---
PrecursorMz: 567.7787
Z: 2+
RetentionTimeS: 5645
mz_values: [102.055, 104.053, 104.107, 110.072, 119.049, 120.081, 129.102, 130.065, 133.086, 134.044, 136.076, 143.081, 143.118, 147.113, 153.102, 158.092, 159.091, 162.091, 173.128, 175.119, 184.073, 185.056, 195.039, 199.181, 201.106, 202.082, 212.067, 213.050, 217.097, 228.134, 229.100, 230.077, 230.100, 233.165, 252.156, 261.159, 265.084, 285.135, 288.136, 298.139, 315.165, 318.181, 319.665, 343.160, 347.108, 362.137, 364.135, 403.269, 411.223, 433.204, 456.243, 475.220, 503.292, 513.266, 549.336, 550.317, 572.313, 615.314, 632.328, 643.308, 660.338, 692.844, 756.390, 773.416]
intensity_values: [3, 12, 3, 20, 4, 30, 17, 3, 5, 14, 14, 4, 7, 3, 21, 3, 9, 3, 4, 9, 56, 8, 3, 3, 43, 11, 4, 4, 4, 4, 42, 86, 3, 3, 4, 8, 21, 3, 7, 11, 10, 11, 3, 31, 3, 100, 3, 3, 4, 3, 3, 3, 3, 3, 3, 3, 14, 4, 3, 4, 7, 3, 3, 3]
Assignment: DNILFGLPMD (near certain, 99%)
Modified residues: none | Molecular formula: C51H79N11O16S | Mass error: +0.1 ppm | Explained intensity: 61% | Bond coverage: 7 of 9 | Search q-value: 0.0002 | Measured neutral mass: 1133.543 Da | Peptide ends: one end was not made by the enzyme | Residues the ladder does not order: D1-N2, F5-G6
Explained peaks: 104.053 is imm M, 120.081 is imm F, 134.044 is y1, 201.106 is int PM-CO, 202.082 is a2, 212.067 is b2-H2O, 213.050 is b2-NH3, 228.134 is int NI, 229.100 is int PM, 230.077 is b2, 233.165 is int LF-CO, 261.159 is int LF, 265.084 is y2, 315.165 is a3, 318.181 is int LFG, 343.160 is b3, 362.137 is y3, 456.243 is b4, 475.220 is y4, 643.308 is b6-NH3, 660.338 is b6, 756.390 is b7-NH3, 773.416 is b7

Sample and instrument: Sample source (organism): Drosophila melanogaster. Proteins were digested with trypsin. Measured on Q Exactive (HCD).